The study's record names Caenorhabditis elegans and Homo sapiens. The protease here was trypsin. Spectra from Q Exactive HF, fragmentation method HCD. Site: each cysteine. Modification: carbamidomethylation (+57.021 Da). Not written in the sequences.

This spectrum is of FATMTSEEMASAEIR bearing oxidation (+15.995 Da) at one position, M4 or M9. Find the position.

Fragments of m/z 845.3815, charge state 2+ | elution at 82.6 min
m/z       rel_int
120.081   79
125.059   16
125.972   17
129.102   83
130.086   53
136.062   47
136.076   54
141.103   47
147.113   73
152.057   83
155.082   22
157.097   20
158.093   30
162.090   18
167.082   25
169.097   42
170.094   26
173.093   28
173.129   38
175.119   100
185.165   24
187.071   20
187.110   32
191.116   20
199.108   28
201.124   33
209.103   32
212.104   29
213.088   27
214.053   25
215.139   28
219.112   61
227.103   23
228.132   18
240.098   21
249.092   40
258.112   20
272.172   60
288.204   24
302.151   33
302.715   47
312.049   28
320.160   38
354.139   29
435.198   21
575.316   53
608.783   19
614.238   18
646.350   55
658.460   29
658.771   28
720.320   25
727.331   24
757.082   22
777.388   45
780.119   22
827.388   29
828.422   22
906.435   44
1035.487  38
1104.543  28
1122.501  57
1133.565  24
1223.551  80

Ion(s) y7 at 777.388, y10 at 1122.501 and y11 at 1223.551: match for M4, no match for M9. The site of modification is M4; the peptide is FATM(ox)TSEEMASAEIR.

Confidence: almost certain, 99%
Peak annotations: 175.119 [y1] | 288.204 [y2] | 575.316 [y5] | 646.350 [y6] | 777.388 [y7] | 906.435 [y8] | 1035.487 [y9] | 1122.501 [y10] | 1223.551 [y11] | 219.112 [b2] | 320.160 [b3] | 158.093 [y1-NH3] | 727.331 [y13-H2O++] | 302.151 [b3-H2O] | 720.320 [b7-CH4SO] | 191.116 [a2] | 120.081 [immonium F]